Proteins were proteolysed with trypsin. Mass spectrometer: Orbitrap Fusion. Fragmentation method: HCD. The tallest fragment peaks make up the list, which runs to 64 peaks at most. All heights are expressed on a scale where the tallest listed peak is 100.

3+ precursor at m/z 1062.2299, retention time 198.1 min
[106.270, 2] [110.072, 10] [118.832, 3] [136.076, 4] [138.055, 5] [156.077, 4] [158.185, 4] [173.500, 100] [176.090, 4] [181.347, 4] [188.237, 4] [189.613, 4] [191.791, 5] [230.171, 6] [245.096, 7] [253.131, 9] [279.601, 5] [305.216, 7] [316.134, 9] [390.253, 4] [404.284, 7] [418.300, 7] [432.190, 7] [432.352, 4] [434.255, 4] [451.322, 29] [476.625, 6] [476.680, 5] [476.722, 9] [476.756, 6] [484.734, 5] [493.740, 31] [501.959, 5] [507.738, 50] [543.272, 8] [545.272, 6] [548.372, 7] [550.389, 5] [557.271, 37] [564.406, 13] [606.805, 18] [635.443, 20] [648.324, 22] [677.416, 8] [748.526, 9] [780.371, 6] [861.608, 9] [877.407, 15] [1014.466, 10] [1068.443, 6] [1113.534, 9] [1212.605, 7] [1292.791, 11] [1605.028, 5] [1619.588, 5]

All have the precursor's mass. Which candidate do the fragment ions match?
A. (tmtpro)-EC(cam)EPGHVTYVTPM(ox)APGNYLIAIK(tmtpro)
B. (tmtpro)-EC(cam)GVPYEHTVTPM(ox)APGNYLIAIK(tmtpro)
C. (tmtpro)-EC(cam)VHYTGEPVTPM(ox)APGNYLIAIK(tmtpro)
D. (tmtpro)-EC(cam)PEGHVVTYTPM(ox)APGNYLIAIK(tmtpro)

(tmtpro)-EC(cam)PEGHVVTYTPM(ox)APGNYLIAIK(tmtpro), candidate D.

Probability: 99%
Fragment ions:
  110.072 H immonium
  136.076 Y immonium
  245.096 internal-PM(ox)
  305.216 whole tag
  316.134 internal-PM(ox)A
  432.190 internal-PGNY
  434.255 b1
  451.322 y1
  507.738 b6++
  545.272 internal-PGNYL
  557.271 b7++
  564.406 y2
  606.805 b8++
  635.443 y3
  648.324 b9-H2O++
  748.526 y4
  861.608 y5
  877.407 b5
  1014.466 b6
  1113.534 b7
  1212.605 b8
  1292.791 y9